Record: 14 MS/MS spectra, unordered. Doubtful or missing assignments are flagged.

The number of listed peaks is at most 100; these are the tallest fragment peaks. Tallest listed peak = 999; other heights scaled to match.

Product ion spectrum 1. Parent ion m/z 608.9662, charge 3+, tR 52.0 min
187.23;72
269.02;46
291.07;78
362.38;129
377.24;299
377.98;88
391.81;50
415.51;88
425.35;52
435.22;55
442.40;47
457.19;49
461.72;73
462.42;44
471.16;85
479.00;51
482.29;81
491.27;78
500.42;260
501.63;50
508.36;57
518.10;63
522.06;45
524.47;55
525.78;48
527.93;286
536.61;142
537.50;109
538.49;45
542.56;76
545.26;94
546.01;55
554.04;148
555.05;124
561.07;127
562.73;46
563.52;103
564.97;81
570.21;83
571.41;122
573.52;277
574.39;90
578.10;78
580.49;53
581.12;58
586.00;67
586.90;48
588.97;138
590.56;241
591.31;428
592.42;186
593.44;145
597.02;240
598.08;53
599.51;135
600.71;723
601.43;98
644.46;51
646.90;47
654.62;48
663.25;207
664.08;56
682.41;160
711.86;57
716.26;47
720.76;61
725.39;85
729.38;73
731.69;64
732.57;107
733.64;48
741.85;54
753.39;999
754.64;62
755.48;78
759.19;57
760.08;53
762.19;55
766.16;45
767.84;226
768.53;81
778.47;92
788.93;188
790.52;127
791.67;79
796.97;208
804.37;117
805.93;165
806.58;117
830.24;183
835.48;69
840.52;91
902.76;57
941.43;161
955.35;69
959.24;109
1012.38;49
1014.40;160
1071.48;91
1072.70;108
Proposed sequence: TLEGVSIGDSLFDEAGSK, probability 95%
Fragment matches: a2 (187.23), y4 (362.38), b5-H2O (482.29), y5 (491.27), b5 (500.42), b11-H2O(2+) (527.93), y11(2+) (563.52), b12-H2O(2+) (601.43), b7-H2O (682.41), b14(2+) or y15-H2O(2+) (732.57), y7 (753.39), b15(2+) (767.84), y16(2+) (805.93), b11 (1072.70)

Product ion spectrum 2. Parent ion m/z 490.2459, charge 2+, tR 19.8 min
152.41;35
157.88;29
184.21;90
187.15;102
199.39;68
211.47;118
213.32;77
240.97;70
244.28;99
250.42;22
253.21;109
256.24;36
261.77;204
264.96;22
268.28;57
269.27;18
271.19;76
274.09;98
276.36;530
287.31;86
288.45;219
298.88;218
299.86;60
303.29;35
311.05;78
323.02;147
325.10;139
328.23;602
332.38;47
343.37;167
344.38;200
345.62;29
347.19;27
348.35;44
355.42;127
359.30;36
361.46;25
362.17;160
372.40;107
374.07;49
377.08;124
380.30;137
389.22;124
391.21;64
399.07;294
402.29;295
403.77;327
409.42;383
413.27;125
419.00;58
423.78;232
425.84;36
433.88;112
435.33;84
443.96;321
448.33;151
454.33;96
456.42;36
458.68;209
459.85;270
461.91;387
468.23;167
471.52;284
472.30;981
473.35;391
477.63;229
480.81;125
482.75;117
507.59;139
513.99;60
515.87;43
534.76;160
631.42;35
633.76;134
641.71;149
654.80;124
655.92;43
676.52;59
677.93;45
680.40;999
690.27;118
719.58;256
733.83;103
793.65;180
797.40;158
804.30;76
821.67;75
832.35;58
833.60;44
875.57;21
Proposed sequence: unidentified

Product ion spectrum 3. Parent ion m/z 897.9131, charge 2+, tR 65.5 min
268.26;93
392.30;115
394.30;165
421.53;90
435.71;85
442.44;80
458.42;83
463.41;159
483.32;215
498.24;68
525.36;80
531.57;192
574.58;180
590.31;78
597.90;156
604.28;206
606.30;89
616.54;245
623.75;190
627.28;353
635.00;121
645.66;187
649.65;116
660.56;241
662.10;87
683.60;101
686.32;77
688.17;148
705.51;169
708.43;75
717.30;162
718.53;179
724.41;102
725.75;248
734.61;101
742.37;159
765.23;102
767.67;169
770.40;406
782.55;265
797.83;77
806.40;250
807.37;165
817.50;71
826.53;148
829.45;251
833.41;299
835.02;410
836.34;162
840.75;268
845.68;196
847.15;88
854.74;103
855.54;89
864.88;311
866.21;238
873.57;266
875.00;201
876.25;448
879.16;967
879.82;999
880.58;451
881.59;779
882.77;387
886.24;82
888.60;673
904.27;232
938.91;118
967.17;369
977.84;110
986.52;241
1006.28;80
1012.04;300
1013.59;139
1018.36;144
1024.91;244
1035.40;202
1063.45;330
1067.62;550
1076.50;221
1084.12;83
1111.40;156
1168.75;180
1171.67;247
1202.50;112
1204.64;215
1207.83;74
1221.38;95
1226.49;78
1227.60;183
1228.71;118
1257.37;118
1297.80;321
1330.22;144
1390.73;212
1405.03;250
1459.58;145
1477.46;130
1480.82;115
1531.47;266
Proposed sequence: unknown

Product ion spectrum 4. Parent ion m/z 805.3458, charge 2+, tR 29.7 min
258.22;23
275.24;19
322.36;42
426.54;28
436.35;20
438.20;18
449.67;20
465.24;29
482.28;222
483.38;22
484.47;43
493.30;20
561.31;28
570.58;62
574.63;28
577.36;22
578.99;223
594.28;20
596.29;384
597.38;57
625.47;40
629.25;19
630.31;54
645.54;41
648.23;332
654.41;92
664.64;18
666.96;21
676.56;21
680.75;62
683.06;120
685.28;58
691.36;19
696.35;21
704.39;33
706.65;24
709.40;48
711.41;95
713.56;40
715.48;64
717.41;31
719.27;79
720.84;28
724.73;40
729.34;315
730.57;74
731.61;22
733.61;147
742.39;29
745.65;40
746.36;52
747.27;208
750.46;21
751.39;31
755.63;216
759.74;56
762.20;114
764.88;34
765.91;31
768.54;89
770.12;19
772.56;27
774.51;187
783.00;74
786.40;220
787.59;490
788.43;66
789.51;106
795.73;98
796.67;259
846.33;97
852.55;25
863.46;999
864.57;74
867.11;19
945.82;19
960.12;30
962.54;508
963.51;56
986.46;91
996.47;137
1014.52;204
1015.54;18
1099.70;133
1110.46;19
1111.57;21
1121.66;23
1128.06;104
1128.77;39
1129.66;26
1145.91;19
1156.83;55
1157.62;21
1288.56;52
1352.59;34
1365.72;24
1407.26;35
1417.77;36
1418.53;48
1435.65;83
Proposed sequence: unknown

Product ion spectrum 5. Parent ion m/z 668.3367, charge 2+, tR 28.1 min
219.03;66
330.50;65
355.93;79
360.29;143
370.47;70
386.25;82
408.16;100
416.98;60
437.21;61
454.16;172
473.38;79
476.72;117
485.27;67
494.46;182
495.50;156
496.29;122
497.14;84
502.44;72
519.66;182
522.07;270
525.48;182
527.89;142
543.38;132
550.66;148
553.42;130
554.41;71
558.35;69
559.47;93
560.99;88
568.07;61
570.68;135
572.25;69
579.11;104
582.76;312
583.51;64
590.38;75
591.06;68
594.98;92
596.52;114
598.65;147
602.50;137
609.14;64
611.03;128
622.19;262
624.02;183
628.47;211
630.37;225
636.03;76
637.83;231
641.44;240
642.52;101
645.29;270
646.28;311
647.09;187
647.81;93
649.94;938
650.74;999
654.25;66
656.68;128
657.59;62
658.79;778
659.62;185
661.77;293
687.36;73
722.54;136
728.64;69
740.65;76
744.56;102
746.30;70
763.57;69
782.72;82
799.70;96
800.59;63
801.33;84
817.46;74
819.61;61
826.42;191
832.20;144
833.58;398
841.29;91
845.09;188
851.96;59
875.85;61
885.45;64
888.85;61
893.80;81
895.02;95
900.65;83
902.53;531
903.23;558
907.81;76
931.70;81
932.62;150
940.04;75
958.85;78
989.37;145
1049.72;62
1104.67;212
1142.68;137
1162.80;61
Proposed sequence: AFANVSVQTADGR, probability 90%
Fragment matches: b4-H2O (386.25), b5-H2O (485.27), y5-NH3 (502.44), y11(2+) (559.47), b6 (590.38), y6-NH3 (630.37), b8 (817.46), y8 (833.58), b9-H2O (900.65), y9 (932.62), b11 (1104.67)

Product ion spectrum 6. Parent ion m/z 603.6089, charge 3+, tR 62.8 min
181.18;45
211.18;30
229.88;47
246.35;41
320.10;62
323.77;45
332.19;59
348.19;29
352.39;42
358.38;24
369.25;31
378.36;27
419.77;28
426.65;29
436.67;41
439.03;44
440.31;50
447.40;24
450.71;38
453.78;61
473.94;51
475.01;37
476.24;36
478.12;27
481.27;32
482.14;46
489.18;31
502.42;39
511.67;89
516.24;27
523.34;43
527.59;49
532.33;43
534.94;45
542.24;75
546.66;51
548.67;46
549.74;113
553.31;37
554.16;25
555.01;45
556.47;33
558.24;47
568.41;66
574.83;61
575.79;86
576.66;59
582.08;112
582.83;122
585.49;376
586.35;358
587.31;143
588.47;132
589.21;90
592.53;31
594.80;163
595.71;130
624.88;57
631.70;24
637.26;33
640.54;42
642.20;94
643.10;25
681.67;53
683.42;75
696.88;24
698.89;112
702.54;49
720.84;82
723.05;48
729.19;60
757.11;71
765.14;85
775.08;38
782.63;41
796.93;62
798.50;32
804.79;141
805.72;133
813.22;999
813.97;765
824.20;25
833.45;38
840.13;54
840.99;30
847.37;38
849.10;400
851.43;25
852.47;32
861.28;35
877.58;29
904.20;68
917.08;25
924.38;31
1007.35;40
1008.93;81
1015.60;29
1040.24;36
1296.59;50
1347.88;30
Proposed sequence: no confident match

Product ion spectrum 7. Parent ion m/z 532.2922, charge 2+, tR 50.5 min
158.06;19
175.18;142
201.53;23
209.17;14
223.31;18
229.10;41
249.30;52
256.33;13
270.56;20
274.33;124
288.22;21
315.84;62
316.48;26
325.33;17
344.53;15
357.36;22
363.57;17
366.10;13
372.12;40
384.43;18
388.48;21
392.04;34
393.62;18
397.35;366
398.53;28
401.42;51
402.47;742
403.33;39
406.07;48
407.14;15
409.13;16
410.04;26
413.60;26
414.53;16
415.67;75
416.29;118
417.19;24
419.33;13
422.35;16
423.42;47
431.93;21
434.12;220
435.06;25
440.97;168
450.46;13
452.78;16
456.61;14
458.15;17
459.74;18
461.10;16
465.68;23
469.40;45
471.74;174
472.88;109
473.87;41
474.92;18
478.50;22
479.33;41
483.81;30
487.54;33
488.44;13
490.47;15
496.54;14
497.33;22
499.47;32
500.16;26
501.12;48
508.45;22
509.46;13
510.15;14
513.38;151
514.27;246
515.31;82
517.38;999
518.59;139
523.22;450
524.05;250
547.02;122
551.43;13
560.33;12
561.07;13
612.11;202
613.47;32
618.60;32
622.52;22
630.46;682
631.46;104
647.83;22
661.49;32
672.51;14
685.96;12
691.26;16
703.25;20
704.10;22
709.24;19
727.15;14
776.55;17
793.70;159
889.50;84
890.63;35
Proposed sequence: no reliable match

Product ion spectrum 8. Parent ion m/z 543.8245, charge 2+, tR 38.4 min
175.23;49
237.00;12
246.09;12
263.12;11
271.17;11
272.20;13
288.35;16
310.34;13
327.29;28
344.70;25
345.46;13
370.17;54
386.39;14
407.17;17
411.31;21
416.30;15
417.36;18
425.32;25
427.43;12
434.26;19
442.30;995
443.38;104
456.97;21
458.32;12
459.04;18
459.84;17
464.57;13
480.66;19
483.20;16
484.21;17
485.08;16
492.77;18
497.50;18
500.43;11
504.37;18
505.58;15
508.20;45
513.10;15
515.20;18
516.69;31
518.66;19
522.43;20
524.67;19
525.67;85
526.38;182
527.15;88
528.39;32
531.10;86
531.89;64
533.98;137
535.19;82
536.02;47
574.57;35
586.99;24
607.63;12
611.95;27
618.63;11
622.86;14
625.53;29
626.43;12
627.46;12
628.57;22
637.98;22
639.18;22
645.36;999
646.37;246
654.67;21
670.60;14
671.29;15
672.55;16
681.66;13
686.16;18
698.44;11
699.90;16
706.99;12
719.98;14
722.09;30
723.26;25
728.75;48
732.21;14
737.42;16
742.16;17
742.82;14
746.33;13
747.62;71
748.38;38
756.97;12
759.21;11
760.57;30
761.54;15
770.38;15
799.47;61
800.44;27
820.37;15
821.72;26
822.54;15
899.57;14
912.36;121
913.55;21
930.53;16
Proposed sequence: GLRDPFIIR, probability 95%
Fragment matches: y1 (175.23), b3 (327.29), b4-NH3 (425.32), b4 (442.30), b4+i (443.38), b5-NH3 (522.43), y5-NH3 (628.57), y5 (645.36), y5+i (646.37), y6 (760.57), y6+i (761.54), b7 (799.47), b7+i (800.44), b8 (912.36), b8+i (913.55)

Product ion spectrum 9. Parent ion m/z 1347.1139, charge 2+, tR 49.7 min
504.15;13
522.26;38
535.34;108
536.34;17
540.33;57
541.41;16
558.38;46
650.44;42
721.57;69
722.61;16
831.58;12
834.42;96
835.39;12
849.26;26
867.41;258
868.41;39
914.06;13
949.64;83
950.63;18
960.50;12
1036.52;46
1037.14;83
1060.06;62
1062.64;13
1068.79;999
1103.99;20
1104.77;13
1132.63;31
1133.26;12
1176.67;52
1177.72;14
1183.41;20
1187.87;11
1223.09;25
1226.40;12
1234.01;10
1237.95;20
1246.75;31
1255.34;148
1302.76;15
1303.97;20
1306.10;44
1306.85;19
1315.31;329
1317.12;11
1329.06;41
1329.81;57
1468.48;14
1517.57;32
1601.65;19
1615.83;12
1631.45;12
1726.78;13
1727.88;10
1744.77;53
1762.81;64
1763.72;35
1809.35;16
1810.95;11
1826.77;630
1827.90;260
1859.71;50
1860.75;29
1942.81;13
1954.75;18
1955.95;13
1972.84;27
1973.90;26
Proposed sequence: not identified

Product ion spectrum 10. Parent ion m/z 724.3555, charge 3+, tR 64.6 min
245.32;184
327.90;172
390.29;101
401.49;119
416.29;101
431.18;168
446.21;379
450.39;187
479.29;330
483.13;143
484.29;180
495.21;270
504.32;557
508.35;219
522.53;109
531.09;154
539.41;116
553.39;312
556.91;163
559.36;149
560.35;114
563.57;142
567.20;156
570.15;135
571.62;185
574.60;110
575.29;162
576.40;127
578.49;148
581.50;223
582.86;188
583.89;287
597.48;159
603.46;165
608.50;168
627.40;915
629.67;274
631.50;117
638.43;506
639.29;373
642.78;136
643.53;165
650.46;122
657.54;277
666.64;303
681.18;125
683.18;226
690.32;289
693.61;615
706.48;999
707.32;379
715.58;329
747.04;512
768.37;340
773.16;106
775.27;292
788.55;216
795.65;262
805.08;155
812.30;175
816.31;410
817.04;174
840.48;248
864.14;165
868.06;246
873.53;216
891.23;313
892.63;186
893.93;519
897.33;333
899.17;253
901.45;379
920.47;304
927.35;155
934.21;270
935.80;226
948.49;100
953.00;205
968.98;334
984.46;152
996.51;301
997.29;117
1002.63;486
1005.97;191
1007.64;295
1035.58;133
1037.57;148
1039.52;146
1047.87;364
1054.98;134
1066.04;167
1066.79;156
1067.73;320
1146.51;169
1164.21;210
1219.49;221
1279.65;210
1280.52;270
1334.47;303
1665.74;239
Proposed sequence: not identified

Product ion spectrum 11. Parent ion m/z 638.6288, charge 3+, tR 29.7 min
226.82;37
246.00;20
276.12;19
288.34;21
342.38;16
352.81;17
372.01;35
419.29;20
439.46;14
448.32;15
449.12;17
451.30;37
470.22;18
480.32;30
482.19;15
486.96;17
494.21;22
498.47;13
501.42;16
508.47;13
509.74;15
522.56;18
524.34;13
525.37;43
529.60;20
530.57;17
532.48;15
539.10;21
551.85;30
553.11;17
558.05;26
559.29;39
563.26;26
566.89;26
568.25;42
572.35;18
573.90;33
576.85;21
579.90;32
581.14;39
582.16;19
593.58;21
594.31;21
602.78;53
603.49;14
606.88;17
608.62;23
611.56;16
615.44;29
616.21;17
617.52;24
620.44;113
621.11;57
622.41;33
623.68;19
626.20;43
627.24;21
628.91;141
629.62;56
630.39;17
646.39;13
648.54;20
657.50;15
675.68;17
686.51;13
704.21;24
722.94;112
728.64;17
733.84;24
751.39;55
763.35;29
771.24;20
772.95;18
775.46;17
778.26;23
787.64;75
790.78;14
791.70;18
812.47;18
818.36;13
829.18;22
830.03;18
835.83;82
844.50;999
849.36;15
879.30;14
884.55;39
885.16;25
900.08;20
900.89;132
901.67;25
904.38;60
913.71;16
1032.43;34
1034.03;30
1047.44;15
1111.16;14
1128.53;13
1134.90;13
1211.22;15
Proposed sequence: ILNEMRDQYEQM(ox)AEK, probability 95%
Fragment matches: y4 (494.21), y5 (622.41), y11(2+) (722.94), y6 (751.39), y12(2+) (787.64), y13-H2O(2+) or y13-NH3(2+) (835.83), y13(2+) (844.50), b14(2+) (884.55), y14(2+) (900.89)

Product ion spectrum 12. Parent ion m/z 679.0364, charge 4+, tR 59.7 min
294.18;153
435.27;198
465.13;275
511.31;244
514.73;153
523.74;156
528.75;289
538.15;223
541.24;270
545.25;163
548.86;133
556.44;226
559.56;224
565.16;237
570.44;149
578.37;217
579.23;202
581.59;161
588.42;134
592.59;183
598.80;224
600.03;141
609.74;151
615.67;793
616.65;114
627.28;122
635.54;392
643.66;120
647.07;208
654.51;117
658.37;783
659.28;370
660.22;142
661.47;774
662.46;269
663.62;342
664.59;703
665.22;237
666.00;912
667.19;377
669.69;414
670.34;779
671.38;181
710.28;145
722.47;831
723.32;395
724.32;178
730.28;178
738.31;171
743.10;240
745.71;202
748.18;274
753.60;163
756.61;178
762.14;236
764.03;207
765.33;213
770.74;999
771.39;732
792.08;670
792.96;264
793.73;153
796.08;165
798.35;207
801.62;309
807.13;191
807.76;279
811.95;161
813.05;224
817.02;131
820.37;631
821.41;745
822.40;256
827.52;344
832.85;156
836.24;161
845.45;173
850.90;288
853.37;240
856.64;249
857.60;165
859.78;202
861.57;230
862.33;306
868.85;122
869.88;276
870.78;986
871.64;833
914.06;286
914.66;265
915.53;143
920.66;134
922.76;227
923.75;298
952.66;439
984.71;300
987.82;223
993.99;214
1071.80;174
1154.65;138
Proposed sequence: unassigned

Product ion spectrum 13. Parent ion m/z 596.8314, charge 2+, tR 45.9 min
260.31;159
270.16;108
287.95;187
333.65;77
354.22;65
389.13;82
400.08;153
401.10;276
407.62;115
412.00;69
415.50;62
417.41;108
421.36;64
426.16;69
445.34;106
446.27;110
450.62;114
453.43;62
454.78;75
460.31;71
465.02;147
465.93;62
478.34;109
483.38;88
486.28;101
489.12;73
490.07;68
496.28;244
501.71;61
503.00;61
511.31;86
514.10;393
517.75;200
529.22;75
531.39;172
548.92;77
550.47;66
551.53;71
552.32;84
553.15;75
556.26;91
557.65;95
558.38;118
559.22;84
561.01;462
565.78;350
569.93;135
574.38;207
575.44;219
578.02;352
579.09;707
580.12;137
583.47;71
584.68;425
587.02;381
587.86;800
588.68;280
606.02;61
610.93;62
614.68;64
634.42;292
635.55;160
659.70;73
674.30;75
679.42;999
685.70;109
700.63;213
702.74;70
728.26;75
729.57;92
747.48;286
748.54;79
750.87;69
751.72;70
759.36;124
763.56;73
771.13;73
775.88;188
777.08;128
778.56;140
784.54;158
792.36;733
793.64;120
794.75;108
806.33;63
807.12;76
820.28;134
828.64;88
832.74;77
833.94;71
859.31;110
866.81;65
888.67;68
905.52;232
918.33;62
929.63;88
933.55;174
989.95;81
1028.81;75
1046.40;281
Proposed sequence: GTEILSNFALK, probability 90%
Fragment matches: y2 (260.31), b3-H2O (270.16), b3 (287.95), b4 (401.10), y4 (478.34), b5-H2O (496.28), b5 (514.10), y9(2+) (517.75), precursor-H2O(2+) (587.86), y6 (679.42), y7 (792.36), y8 (905.52), b9 (933.55), b10 (1046.40)

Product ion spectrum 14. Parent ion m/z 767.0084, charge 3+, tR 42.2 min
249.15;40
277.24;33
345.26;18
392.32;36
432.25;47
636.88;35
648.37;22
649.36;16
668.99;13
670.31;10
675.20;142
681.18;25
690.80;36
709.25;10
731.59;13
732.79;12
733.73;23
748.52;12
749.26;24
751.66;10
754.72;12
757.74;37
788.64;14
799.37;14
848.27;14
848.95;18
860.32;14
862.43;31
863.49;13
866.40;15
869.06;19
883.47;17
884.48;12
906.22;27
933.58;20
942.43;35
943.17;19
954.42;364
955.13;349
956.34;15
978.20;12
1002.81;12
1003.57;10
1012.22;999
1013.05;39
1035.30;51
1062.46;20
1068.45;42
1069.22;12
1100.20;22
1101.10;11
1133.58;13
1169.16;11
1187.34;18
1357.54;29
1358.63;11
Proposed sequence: YLDPDFEAYC(cam)AAHSIQQDR, probability 95%
Fragment matches: a2 (249.15), b2 (277.24), b3 (392.32), y16(3+) (636.88), y11(2+) or y17(3+) (675.20), b7-H2O (862.43), b7-H2O+i (863.49), y15(2+) (906.22), y8 or y16(2+) (954.42), y17(2+) (1012.22), y18(2+) (1068.45)

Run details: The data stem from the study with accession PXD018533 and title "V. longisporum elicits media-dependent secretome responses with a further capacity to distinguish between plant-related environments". Source species: Verticillium longisporum. Supernatant proteins precipitated with TCA/acetone, separated by 12% SDS-PAGE, lanes cut into ten slices, in-gel trypsin digestion; C18 PepMap nano-LC with LTQ Velos Pro MS/MS; Proteome Discoverer Sequest/Mascot search, spectral counting. Experimental condition: strain: Vl43; material: culture supernatant (exoproteome); medium: simulated xylem medium; time: 4 days in test medium after 4 days pre-culture. Peptides were produced with trypsin as the protease. Fragmentation by CID; spectra measured on LTQ Orbitrap Velos. Fragment masses are of low resolution, good to about 0.5 m/z.